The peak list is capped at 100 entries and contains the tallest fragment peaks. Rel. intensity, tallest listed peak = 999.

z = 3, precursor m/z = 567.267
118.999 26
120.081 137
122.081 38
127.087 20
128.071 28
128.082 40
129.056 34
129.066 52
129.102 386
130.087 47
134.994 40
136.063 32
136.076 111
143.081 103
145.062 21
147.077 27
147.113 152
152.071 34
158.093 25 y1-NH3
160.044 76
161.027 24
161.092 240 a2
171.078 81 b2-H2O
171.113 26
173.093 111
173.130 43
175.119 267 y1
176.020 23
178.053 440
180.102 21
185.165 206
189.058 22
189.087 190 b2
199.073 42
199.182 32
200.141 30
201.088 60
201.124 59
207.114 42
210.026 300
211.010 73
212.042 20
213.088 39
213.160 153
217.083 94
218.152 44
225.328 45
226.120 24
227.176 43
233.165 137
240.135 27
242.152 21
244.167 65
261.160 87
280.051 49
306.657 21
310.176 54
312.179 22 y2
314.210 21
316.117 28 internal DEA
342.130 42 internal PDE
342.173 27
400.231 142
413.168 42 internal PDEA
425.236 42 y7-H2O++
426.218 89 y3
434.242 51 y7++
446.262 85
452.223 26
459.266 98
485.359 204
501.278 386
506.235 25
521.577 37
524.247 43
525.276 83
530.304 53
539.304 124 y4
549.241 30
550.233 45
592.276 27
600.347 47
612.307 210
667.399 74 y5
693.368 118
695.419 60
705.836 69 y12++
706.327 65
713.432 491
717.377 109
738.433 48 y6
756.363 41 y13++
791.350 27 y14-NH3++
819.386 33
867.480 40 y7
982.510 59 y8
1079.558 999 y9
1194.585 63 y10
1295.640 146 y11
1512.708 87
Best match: TSTDTDPDEAKLNHR
ID confidence: 99%
Other possibilities: none
Modifications: none
Calculated monoisotopic mass: 1698.7809 Da
Organism: Saccharomyces cerevisiae
Precursor neutral mass: 1698.779 Da
Order not shown by the fragments: T1-S2

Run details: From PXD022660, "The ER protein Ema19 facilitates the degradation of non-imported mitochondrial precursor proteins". Species listed for the study: Chlamydomonas reinhardtii and Saccharomyces cerevisiae. Recorded for this sample: material: cell lysate; medium: full medium with 2% glucose; extract: GFP-Trap co-immunoprecipitation, on-bead tryptic digest. enzyme=trypsin. Instrument of acquisition: Q Exactive HF. Fragments with a clear isotope pattern were recalculated as singly charged ions.